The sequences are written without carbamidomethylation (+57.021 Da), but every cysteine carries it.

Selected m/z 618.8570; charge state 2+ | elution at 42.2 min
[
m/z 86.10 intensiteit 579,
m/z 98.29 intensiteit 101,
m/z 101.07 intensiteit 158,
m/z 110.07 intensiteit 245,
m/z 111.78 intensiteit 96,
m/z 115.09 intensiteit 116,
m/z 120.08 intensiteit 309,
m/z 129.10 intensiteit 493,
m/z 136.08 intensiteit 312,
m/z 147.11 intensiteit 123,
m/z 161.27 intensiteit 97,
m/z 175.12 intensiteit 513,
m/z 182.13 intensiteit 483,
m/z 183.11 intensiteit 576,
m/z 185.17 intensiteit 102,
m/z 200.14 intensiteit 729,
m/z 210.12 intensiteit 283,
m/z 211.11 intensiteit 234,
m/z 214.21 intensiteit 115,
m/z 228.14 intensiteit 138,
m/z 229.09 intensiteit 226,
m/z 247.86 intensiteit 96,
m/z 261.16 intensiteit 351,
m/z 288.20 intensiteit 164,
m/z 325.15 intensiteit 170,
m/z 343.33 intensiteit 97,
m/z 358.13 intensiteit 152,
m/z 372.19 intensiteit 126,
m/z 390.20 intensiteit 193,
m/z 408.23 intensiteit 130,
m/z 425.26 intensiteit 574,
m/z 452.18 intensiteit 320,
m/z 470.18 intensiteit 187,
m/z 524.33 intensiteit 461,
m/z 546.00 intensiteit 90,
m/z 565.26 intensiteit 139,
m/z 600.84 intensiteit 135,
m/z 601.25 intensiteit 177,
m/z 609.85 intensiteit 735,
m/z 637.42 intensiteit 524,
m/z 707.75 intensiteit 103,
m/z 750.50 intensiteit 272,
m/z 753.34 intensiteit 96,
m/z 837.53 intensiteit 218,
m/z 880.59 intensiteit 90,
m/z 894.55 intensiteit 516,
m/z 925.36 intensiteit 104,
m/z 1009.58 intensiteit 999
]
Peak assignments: 86.10 immonium L/I; 101.07 a1+; 110.07 immonium H; 175.12 y1+; 200.14 a2+; 210.12 b2-H2O+; 211.11 b2-NH3+; 228.14 b2+; 288.20 y2+; 325.15 b3-H2O+; 408.23 y3-NH3+; 425.26 y3+; 470.18 b5-NH3+; 524.33 y4+; 609.85 parent-H2O++; 637.42 y5+; 750.50 y6+; 837.53 y7+; 894.55 y8+; 1009.58 y9+
Best hit: QVDGSLLVHIR (99%)
Precursor mass error: +0.7 ppm
Explained intensity: 59%
Backbone bonds with an ion: 9 of 10
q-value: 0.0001
From protein: Nephrocystin 3-like N-terminal domain-containing protein (ASPBRDRAFT_211648, A0A1L9U3L0)
Protein's organism: Aspergillus brasiliensis
Observed mass: 1235.699 Da

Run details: In terms of species, the sample is from Aspergillus brasiliensis CBS 101740. Sample conditions: strain: CBS 101740; material: conidia; treatment: pulsed light; dose: 1.24 J/cm2. Proteolysis: trypsin. Mass spectrometer used: Q Exactive HF.